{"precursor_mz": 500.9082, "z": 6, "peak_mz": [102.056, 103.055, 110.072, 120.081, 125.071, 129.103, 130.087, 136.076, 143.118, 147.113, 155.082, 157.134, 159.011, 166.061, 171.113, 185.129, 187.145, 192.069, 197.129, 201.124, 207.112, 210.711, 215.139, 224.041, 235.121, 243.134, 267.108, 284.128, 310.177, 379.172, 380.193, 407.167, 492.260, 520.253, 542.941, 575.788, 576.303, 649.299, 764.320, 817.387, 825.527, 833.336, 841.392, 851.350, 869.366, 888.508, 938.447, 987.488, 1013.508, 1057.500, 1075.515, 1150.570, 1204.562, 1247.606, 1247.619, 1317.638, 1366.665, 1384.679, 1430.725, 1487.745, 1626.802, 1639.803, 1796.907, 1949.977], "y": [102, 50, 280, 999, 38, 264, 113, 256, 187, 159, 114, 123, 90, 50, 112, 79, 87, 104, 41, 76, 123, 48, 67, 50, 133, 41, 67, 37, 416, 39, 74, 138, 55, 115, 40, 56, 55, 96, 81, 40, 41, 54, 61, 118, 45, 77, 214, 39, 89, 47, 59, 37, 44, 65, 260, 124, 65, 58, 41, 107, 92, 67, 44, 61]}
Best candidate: EASHIEDSFSTGLLEHPHYTRPADYK
Reliability: good
Mods: none; Chemical formula: C133H194N36O44; Explained intensity: 66%; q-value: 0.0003; Protein's organism: Bacillus subtilis; Neutral mass: 2999.406 Da; Stretches of unproven order: E1-S8, F9-T11, G12-L13, L14-E15, Y19-R21, P22-D24
Annotation:
  102.056 a1
  110.072 Imm-H
  120.081 Imm-F
  129.103 y1-H2O
  130.087 y1-NH3
  136.076 Imm-Y
  143.118 int. GL-CO
  147.113 y1
  171.113 int. GL
  215.139 int. IE-CO
  235.121 int. HP
  243.134 int. IE
  267.108 int. EH
  310.177 y2
  380.193 int. HIE
  407.167 b4-H2O
  520.253 b5-H2O
  542.941 y13^3
  575.788 y9^2
  649.299 b6-H2O
  764.320 b7-H2O
  851.350 b8-H2O
  869.366 b8
  1013.508 y8
  1150.570 y9
  1204.562 b21^2
  1247.619 y10
  1366.665 y11-H2O
  1384.679 y11
  1626.802 y13
  1796.907 y15

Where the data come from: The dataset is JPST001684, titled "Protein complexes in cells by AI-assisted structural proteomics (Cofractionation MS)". The sample was sourced from Bacillus subtilis subsp. subtilis str. 168. The sample: strain: 168. Proteolytic enzyme: trypsin. The experiment used Q Exactive as its mass spectrometer.